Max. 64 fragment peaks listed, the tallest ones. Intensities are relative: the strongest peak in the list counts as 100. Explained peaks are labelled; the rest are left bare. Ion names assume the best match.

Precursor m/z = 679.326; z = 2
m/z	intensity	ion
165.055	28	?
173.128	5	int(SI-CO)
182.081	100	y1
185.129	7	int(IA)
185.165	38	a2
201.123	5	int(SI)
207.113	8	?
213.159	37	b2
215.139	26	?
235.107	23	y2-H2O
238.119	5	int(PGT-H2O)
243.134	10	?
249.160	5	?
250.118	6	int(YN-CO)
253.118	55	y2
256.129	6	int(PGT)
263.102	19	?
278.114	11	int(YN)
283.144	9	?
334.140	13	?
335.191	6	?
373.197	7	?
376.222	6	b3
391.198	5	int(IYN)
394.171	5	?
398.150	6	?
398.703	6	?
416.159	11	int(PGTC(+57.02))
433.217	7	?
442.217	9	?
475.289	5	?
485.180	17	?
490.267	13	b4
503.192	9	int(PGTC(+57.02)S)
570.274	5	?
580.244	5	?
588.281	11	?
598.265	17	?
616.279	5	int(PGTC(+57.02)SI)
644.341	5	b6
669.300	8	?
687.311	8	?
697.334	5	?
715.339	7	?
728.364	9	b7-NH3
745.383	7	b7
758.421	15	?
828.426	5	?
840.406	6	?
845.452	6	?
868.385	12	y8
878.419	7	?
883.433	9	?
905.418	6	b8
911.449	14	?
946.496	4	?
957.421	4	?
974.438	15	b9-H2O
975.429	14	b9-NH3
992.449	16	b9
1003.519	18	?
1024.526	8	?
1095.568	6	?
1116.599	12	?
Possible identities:
  VIYNPGTC(+57.02)SIAY - very high
Elemental formula: C61H92N14O19S
Cleavages seen: 9 of 11
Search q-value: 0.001
Protein match: OsmC family peroxiredoxin (aq_1515, O67481)
Position in protein: 112-123
Measured neutral mass: 1356.637 Da
Order not fixed by the main ion series: V1-I2, P5-G6

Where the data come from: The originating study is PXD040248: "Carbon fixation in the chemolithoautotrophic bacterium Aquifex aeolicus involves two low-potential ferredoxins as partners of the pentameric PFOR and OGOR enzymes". The sample was obtained from Aquifex aeolicus. Sample conditions: strain: VF5; material: cells; medium: SME mineral medium with thiosulfate under H2/CO2; time: late exponential phase; extract: total protein extract (5% SDS), S-Trap digestion. Protein cleavage by trypsin. MS2 spectra: HCD, acquired on Q Exactive.